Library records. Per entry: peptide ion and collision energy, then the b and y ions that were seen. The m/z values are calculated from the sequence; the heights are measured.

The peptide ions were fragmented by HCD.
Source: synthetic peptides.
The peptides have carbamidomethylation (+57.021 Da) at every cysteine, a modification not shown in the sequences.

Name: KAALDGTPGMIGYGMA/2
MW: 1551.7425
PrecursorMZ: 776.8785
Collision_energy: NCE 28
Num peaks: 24
200.139 3 b_2
221.095 62 y_2
271.176 4 b_3
278.117 72 y_3
384.261 12 b_4
441.180 17 y_4
471.739 15 b_10++
498.202 24 y_5
499.287 20 b_5
528.281 17 b_11++
556.309 4 b_6
556.792 39 b_12++
611.286 27 y_6
638.324 16 b_13++
657.357 85 b_7
666.834 49 b_14++
732.355 5 b_15++
811.431 18 b_9
896.400 61 y_9
942.471 100 b_10
1055.555 89 b_11
1112.577 81 b_12
1275.640 26 b_13
1332.662 38 b_14

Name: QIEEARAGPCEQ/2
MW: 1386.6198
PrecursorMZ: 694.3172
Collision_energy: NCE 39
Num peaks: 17
147.076 51 y_1
242.150 14 b_2
276.119 3 y_2
371.193 5 b_3
436.150 5 y_3
533.202 25 y_4
590.224 10 y_5
621.283 5 b_11++
661.261 6 y_6
727.373 7 b_6
817.362 18 y_7
855.432 6 b_8
888.399 49 y_8
1017.442 34 y_9
1146.484 100 y_10
1241.558 2 b_11
1259.568 9 y_11

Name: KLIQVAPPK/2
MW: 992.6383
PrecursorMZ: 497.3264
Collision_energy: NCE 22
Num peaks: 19
147.113 2 y_1
242.186 17 b_2
244.166 20 y_2
327.221 7 b_6++
341.218 100 y_3
355.270 12 b_3
375.747 17 b_7++
376.737 1 y_7++
412.255 24 y_4
424.274 1 b_8++
433.279 2 y_8++
483.329 4 b_4
511.324 11 y_5
582.397 14 b_5
639.382 26 y_6
653.434 81 b_6
750.487 19 b_7
752.466 68 y_7
865.551 80 y_8

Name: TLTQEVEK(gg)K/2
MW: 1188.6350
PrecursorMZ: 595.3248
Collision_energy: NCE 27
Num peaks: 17
147.113 9 y_1
215.139 64 b_2
316.187 16 b_3
389.251 23 y_2
437.735 7 y_6++
444.245 4 b_4
488.259 86 y_7++
518.293 26 y_3
544.801 10 y_8++
573.288 9 b_5
617.362 38 y_4
672.356 3 b_6
746.404 60 y_5
801.399 2 b_7
874.463 35 y_6
975.511 100 y_7
1043.537 4 b_8

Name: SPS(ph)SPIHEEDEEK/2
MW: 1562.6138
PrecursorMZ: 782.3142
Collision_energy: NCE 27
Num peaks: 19
147.113 29 y_1
185.092 7 b_2
276.155 35 y_2
352.090 11 b_3
405.198 31 y_3
458.184 9 b_8++
520.225 13 y_4
563.257 34 y_9++
606.773 59 y_10++
649.268 16 y_5
778.310 24 y_6
786.318 6 b_7
915.369 47 y_7
1028.453 9 y_8
1044.403 7 b_9
1125.506 100 y_9
1212.538 54 y_10
1288.473 10 b_11
1417.516 10 b_12

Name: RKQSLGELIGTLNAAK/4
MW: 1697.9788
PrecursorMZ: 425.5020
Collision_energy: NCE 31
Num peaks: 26
147.113 26 y_1
218.150 21 y_2
250.651 2 b_4++
258.661 2 y_5++
285.203 4 b_2
289.187 21 y_3
307.193 4 b_5++
309.184 4 y_6++
335.703 3 b_6++
400.225 73 b_7++
403.230 65 y_4
413.262 10 b_3
456.767 100 b_8++
500.294 8 b_4
513.309 7 b_9++
516.314 37 y_5
541.819 6 b_10++
600.353 2 y_12++
613.378 13 b_5
617.362 16 y_6
670.399 7 b_6
674.383 77 y_7
787.467 2 y_8
799.442 39 b_7
912.526 12 b_8
1025.610 2 b_9

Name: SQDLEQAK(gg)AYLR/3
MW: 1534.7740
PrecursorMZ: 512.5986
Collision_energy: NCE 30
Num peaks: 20
175.119 23 y_1
216.098 45 b_2
288.203 17 y_2
331.125 23 b_3
382.724 15 y_5++
418.243 11 y_6++
444.209 6 b_4
451.266 39 y_3
482.272 7 y_7++
522.303 100 y_4
546.793 12 y_8++
573.251 8 b_5
603.336 8 y_9++
660.849 23 y_10++
701.310 3 b_6
764.441 39 y_5
772.347 5 b_7
835.478 41 y_6
963.537 25 y_7
1092.580 11 y_8

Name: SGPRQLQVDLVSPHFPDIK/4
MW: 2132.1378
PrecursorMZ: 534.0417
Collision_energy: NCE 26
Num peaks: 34
145.061 13 b_2
147.113 16 y_1
260.197 96 y_2
263.640 6 b_5++
320.182 15 b_6++
347.191 3 y_9+++
378.706 5 y_6++
384.212 94 b_7++
398.215 3 b_4
427.232 11 y_7++
433.746 22 b_8++
456.250 3 y_12+++
470.748 20 y_8++
472.277 18 y_4
491.259 32 b_9++
520.282 34 y_9++
526.273 22 b_5
547.801 12 b_10++
576.824 34 y_10++
597.336 4 b_11++
619.345 7 y_5
625.323 13 b_17+++
634.338 100 y_11++
639.357 41 b_6
663.702 19 y_17+++
683.872 89 y_12++
747.901 12 y_13++
756.404 6 y_6
767.416 44 b_7
853.457 20 y_7
866.484 6 b_8
940.489 23 y_8
981.511 5 b_9
1039.557 10 y_9

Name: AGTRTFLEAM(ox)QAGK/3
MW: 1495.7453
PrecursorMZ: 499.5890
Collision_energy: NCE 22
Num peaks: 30
129.066 7 b_2
147.113 8 y_1
204.134 18 y_2
275.171 11 y_3
275.636 6 y_5++
311.155 29 y_6++
317.669 14 b_6++
374.211 27 b_7++
375.676 12 y_7++
386.215 17 b_4
403.230 17 y_4
432.218 16 y_8++
438.732 38 b_8++
474.251 19 b_9++
487.262 6 b_5
547.769 9 b_10++
550.265 41 y_5
556.276 3 y_10++
611.798 7 b_11++
621.302 100 y_6
634.331 69 b_6
647.316 10 b_12++
675.827 13 b_13++
684.851 23 y_12++
713.361 30 y_13++
747.415 47 b_7
750.345 91 y_7
863.429 12 y_8
876.457 21 b_8
947.495 6 b_9